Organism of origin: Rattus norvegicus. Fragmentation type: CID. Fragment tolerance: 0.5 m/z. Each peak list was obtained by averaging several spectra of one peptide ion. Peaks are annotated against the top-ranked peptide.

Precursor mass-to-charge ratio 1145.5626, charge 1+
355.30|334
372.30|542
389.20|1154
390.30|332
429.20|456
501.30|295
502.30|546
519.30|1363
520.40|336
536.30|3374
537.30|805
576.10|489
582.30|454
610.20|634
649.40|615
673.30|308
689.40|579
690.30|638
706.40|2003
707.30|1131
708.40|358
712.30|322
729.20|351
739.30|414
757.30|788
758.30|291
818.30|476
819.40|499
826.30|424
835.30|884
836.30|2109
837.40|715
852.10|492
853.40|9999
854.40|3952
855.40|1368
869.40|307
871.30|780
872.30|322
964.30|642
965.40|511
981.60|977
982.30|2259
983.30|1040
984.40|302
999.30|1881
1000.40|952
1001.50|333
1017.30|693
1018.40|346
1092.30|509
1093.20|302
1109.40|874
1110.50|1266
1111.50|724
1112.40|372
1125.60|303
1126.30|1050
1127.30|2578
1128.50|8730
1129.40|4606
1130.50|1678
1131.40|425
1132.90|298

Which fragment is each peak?
389.20 y3, 536.30 y4, 706.40 y6, 982.30 y8, 999.30 b8, 519.30 y4-NH3, 836.30 y7-NH3, 853.40 y7 or b7-H2O, 1128.50 parent-NH3, 390.30 y3 isotope, 520.40 y4-NH3 isotope, 537.30 y4 isotope, 707.30 y6 isotope, 837.40 y7-NH3 isotope, 983.30 y8 isotope, 1000.40 b8 isotope

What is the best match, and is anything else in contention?
YEFGIFNQK (0.99)

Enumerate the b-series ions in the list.
b8.

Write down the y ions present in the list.
y3, y4, y6 and y8.

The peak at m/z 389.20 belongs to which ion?
Assignment for m/z 389.20: y3, i.e. the last 3 residues (NQK), charge 1+.

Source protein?
Glycogen phosphorylase, muscle form (Pygm, P09812), residues 162 to 170 (shared; other genes: 1).